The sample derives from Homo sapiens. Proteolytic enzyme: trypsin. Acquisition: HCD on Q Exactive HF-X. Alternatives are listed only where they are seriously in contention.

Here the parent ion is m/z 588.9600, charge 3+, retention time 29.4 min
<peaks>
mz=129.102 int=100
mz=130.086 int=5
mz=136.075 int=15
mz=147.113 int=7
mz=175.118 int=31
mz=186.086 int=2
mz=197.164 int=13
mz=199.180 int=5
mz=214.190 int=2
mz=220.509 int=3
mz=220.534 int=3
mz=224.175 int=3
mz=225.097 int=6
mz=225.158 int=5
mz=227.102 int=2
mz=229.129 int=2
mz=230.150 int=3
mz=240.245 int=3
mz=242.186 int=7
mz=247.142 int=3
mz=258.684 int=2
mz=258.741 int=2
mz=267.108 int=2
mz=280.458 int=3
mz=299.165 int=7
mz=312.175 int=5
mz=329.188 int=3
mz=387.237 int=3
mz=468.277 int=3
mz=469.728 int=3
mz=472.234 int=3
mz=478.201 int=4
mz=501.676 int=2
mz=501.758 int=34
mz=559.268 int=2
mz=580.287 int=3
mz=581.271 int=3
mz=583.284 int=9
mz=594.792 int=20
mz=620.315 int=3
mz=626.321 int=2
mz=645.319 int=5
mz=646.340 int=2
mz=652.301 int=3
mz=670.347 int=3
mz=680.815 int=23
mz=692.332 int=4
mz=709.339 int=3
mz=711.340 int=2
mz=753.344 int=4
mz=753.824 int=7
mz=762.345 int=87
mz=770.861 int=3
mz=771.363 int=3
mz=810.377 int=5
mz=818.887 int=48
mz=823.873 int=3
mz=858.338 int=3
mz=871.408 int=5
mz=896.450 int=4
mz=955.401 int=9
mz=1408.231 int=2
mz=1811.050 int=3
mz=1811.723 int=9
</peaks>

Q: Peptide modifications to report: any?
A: No modification to report.

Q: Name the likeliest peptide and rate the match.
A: KLYGDADYLEERHR
Reliability: near certain
Could also be: none

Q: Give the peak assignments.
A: 136.075 immonium Y | 175.118 y_1 | 214.190 a_2 | 224.175 b_2-H2O | 225.158 b_2-NH3 | 242.186 b_2 | 299.165 y_4^2 | 312.175 y_2 | 387.237 b_3-H2O | 468.277 y_3 | 501.758 y_7^2 | 559.268 y_8^2 | 580.287 y_4-NH3 | 583.284 precursor-NH3^3 | 594.792 y_9^2 | 652.301 y_10^2 | 680.815 y_11^2 | 709.339 y_5-NH3 | 753.344 y_12-H2O^2 | 753.824 y_12-NH3^2 | 762.345 y_12^2 | 810.377 y_13-NH3^2 | 818.887 y_13^2

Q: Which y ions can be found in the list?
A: y1, y2, y3, y4, y7, y8, y9, y10, y11, y12 and y13.